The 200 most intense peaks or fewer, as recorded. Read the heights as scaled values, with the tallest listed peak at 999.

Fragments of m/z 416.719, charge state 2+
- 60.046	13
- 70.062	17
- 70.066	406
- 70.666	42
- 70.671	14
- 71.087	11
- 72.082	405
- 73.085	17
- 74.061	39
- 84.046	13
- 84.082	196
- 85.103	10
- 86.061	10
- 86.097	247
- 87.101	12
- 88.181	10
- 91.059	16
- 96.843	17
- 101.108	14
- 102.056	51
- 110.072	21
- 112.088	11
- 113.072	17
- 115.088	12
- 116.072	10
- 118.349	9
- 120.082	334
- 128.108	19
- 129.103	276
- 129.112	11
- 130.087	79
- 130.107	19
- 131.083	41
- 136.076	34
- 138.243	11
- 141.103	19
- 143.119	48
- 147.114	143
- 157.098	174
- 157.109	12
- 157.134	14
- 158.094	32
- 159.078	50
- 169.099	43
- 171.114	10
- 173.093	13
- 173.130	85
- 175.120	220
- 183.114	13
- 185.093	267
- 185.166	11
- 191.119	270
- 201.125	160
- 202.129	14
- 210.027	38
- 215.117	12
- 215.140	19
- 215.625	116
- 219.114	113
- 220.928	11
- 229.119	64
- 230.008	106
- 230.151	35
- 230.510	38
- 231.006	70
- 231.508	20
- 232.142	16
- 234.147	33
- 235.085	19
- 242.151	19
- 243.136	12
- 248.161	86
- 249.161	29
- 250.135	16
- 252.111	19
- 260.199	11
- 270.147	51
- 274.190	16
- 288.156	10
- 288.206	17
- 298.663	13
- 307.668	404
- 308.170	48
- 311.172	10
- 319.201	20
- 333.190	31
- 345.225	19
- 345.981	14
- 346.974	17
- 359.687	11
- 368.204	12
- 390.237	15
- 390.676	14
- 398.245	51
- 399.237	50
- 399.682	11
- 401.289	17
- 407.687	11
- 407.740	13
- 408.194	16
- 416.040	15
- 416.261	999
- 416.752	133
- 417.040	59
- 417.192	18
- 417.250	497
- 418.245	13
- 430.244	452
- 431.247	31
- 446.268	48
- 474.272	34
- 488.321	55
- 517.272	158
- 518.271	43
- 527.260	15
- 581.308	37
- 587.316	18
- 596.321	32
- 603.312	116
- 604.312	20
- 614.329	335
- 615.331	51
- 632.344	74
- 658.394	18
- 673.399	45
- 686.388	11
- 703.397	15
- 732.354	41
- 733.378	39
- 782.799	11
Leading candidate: FAPSPTGR, probability 99%
Modified residues: none; Molecular formula: C37H57N11O11; Theoretical neutral mass: 831.4239 Da; Backbone bonds with an ion: 6 of 7; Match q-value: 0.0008; Observed mass: 831.423 Da; Order not shown by the fragments: F1-A2
Interpreted peaks: 60.05 [immonium S]; 70.07 [immonium P]; 74.06 [immonium T]; 112.09 [immonium R-NH3]; 120.08 [immonium F]; 131.08 [int(TG-CO)]; 141.10 [int(AP-CO)]; 157.10 [int(PS-CO)]; 157.11 [y(1)-H2O]; 158.09 [y(1)-NH3]; 159.08 [int(TG)]; 169.10 [int(AP)]; 175.12 [y(1)]; 185.09 [int(PS)]; 191.12 [a(2)]; 215.12 [y(2)-NH3]; 215.63 [y(4) 2+]; 219.11 [b(2)]; 232.14 [y(2)]; 250.14 [y(5)-H2O 2+]; 298.66 [y(6)-H2O 2+]; 307.67 [y(6) 2+]; 308.17 [y(6) 2+ isotope]; 333.19 [y(3)]; 430.24 [y(4)]; 431.25 [y(4) isotope]; 517.27 [y(5)]; 518.27 [y(5) isotope]; 596.32 [y(6)-H2O]; 614.33 [y(6)]; 615.33 [y(6) isotope]

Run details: Enzymatic digestion was performed using trypsin. The peptides were measured on Q Exactive.